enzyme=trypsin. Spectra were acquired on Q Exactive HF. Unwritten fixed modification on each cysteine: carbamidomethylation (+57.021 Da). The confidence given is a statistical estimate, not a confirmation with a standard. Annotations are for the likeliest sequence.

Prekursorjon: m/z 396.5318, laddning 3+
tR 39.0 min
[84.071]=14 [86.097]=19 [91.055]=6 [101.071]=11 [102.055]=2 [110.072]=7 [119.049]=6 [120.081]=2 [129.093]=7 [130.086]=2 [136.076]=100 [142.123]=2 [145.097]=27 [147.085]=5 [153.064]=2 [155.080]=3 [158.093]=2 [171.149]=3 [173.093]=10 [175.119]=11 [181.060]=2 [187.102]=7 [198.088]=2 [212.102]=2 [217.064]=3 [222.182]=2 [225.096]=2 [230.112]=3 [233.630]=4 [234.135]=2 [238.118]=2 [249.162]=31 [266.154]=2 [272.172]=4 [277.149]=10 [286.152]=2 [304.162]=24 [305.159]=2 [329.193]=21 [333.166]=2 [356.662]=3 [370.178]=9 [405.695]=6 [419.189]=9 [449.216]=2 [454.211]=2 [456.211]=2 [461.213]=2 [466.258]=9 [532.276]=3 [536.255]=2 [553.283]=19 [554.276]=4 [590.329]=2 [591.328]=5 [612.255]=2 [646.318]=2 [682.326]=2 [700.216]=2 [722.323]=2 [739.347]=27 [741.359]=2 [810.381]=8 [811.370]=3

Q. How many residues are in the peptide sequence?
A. Length: 11 residues.

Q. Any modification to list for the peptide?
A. No modifications to list.

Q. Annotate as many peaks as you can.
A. [(175.12, "y1 +R"), (272.17, "y2 +P"), (329.19, "y3 +G"), (466.26, "y4 +H"), (233.63, "y4++"), (553.28, "y5 +S"), (277.15, "y5++"), (682.33, "y6 +E"), (739.35, "y7 +G"), (370.18, "y7++"), (810.38, "y8 +A"), (405.70, "y8++"), (722.32, "b7"), (158.09, "y1-NH3"), (536.26, "y5-NH3"), (249.16, "a2"), (145.10, "internal-TA-CO"), (155.08, "internal-GP"), (173.09, "internal-TA"), (212.10, "internal-TAG-H2O"), (225.10, "internal-SH"), (230.11, "internal-TAG"), (86.10, "L/I immonium"), (102.06, "E immonium"), (110.07, "H immonium"), (136.08, "Y immonium")]

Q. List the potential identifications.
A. YLTAGESHGPR [99%]